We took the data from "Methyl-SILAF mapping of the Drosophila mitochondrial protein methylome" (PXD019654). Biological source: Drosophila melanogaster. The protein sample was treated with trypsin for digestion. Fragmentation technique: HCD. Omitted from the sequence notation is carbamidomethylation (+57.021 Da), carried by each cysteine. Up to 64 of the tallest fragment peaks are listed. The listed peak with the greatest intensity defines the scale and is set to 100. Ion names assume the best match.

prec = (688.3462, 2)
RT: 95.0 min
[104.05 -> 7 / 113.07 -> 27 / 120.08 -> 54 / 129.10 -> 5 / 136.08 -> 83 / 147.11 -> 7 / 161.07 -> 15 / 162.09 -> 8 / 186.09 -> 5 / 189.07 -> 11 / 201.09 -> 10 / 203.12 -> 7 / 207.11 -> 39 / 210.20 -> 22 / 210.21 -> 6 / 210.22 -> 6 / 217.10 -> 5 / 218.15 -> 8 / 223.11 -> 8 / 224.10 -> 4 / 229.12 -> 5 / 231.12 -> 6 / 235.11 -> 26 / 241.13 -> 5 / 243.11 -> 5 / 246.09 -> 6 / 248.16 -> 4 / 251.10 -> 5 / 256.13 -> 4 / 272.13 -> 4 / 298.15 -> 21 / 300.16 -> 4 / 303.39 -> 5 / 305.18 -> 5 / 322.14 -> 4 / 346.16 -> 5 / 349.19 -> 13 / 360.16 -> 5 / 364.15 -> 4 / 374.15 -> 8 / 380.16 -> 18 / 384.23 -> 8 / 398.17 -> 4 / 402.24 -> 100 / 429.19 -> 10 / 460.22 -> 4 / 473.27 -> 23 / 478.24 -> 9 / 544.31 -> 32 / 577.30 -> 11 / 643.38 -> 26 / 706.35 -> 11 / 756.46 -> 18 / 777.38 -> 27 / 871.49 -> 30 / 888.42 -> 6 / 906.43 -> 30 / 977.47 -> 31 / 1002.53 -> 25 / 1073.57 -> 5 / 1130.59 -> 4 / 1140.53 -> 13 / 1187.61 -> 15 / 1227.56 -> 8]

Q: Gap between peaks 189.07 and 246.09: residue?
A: They sit 57.02 apart, and that matches glycine (G) (residue mass 57.02).

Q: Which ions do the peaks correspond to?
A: 147.11 -> y1 | 248.16 -> y2 | 305.18 -> y3 | 402.24 -> y4 | 473.27 -> y5 | 544.31 -> y6 | 643.38 -> y7 | 756.46 -> y8 | 871.49 -> y9 | 1002.53 -> y10 | 1073.57 -> y11 | 1130.59 -> y12 | 1187.61 -> y13 | 189.07 -> b2 | 246.09 -> b3 | 374.15 -> b5 | 129.10 -> y1-H2O | 384.23 -> y4-H2O | 161.07 -> a2 | 346.16 -> a5 | 186.09 -> int GGA | 256.13 -> int PGT | 360.16 -> int MDL | 104.05 -> imm M

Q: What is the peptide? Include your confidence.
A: GMGGAMDLVAAPGTK
Certainty: probable
Probable co-eluting peptide: FSYAEAEVEMAK, charge 2, m/z 687.82; its peaks: 218.15 -> y2 | 235.11 -> b2 | 349.19 -> y3 | 398.17 -> b3 | 478.24 -> y4 | 577.30 -> y5 | 706.35 -> y6 | 777.38 -> y7 | 906.43 -> y8 | 977.47 -> y9 | 1140.53 -> y10 | 1227.56 -> y11